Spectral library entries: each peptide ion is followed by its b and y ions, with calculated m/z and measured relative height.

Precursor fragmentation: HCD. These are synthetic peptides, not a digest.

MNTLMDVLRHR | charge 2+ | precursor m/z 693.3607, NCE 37
175.119(1000) [y1]
246.091(600) [b2]
312.178(290) [y2]
340.719(660) [y5^2+]
347.138(500) [b3]
398.233(60) [y6^2+]
460.222(60) [b4]
463.753(30) [y7^2+]
468.279(40) [y3]
520.295(80) [y8^2+]
570.819(100) [y9^2+]
581.363(40) [y4]
627.840(130) [y10^2+]
680.431(170) [y5]
706.290(40) [b6]
795.458(90) [y6]
926.499(160) [y7]
1039.583(70) [y8]
1074.543(190) [b9]
1140.631(30) [y9]
1211.602(150) [b10]

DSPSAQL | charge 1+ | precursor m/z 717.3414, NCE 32
260.160(340) [y2]
300.119(60) [b3]
331.198(180) [y3]
387.151(140) [b4]
458.188(170) [b5]
515.282(1000) [y5]
586.247(100) [b6]
602.314(60) [y6]

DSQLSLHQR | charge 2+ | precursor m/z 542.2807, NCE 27
175.119(100) [y1]
203.066(90) [b2]
303.178(230) [y2]
320.680(20) [y5^2+]
331.125(340) [b3]
377.222(90) [y6^2+]
440.236(350) [y3]
441.251(230) [y7^2+]
444.209(130) [b4]
484.767(330) [y8^2+]
531.241(60) [b5]
553.320(260) [y4]
640.353(1000) [y5]
644.325(20) [b6]
753.437(510) [y6]
781.384(70) [b7]
881.495(70) [y7]
909.442(40) [b8]

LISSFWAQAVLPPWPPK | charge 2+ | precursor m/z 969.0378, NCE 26
147.113(10) [y1]
227.175(40) [b2]
244.166(40) [y2]
314.207(20) [b3]
341.218(850) [y3]
401.239(10) [b4]
527.298(10) [y4]
548.308(40) [b5]
624.350(20) [y5]
721.403(1000) [y6]
734.387(70) [b6]
805.424(70) [b7]
834.487(240) [y7]
933.556(180) [y8]
1004.593(220) [y9]
1103.588(170) [b10]
1132.651(180) [y10]
1203.688(230) [y11]
1216.672(170) [b11]
1389.768(140) [y12]
1536.836(20) [y13]
1596.857(60) [b14]
1710.900(20) [y15]

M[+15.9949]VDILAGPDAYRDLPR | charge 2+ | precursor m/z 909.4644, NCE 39
175.119(470) [y1]
247.111(270) [b2]
272.172(300) [y2]
362.138(520) [b3]
385.256(1000) [y3]
475.222(100) [b4]
500.283(140) [y4]
551.786(90) [y9^2+]
580.296(110) [y10^2+]
615.815(120) [y11^2+]
672.357(90) [y12^2+]
728.899(490) [y13^2+]
786.412(50) [y14^2+]
835.947(120) [y15^2+]
890.484(160) [y7]
1102.564(40) [y9]
1159.585(80) [y10]
1230.623(90) [y11]
1343.707(30) [y12]